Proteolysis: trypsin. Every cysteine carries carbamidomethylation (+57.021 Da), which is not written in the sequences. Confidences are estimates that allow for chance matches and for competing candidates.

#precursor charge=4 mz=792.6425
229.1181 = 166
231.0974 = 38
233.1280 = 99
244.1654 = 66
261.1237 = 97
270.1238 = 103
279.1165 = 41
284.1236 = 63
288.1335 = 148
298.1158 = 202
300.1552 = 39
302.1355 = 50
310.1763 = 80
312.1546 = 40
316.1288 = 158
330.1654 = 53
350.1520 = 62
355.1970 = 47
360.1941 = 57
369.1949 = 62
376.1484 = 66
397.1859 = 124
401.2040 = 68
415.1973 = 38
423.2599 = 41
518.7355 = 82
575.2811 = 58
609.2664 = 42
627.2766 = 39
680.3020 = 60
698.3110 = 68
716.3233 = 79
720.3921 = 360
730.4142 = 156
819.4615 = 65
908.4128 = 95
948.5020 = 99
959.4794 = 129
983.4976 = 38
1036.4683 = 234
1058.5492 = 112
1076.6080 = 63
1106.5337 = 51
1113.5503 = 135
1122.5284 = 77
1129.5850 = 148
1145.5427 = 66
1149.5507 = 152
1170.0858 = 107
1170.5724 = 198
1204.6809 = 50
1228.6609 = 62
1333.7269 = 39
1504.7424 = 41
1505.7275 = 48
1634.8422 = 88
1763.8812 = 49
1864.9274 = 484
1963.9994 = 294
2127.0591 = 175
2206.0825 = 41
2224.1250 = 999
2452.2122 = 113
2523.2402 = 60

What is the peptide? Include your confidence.
EWVETAIDPYVTEWDEKKEVPAEIYK, probability 99%

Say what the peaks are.
310.1763 (y2), 423.2599 (y3), 720.3921 (y6), 819.4615 (y7), 948.5020 (y8), 1076.6080 (y9), 1204.6809 (y10), 1333.7269 (y11), 1634.8422 (y13), 1763.8812 (y14), 1864.9274 (y15), 1963.9994 (y16), 2127.0591 (y17), 2224.1250 (y18), 1170.0858 (y19++), 2452.2122 (y20), 2523.2402 (y21), 316.1288 (b2), 415.1973 (b3), 716.3233 (b6), 298.1158 (b2-H2O), 397.1859 (b3-H2O), 627.2766 (b5-H2O), 698.3110 (b6-H2O), 288.1335 (a2), 229.1181 (internal-VE), 231.0974 (internal-ET), 233.1280 (internal-PY-CO), 261.1237 (internal-PY), 284.1236 (internal-ETA-H2O), 300.1552 (internal-AID), 302.1355 (internal-ETA), 312.1546 (internal-VET-H2O), 330.1654 (internal-VET), 360.1941 (internal-PYV), 376.1484 (internal-DPY), 401.2040 (internal-VETA)
Looks chimeric with: NAIEHDDIQIVAVNDPFIEPK, charge 3, m/z 793.07; its peaks: 244.1654 (y2), 680.3020 (b6), 730.4142 (y6), 908.4128 (b8), 959.4794 (y8), 1036.4683 (b9), 1058.5492 (y9), 1129.5850 (y10), 1149.5507 (b10), 1228.6609 (y11)